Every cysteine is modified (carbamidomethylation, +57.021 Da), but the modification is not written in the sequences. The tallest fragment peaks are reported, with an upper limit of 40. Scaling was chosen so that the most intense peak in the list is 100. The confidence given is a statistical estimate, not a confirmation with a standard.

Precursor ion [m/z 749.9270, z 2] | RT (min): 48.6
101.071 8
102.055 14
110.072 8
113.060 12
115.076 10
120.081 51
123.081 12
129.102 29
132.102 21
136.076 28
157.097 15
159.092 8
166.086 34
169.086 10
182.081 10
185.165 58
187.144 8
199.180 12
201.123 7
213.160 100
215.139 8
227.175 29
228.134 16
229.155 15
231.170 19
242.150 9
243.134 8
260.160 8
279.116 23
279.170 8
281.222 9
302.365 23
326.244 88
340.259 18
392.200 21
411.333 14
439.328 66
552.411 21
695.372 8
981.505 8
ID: VIILLTDGANNSGVL
ID confidence: 0.90
Other contenders: none close
Modifications: none; Formula: C66H115N17O22; Precursor error: -0.5 ppm; Bond coverage: 6 of 14; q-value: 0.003; Measured neutral mass: 1497.839 Da
Marked peaks: 213.160 (b_2), 326.244 (b_3), 439.328 (b_4), 185.165 (a_2), 227.175 (int. II), 129.102 (int. GV-CO), 552.411 (b_5), 132.102 (y_1), 231.170 (y_2), 340.259 (int. IIL), 157.097 (int. GV), 411.333 (a_4), 199.180 (int. II-CO), 215.139 (int. LT), 187.144 (int. LT-CO)

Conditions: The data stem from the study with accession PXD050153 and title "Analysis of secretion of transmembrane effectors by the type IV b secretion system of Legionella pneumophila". Sample species: Legionella pneumophila. The enzyme used for digestion was trypsin. Spectra were recorded on Q Exactive using HCD fragmentation.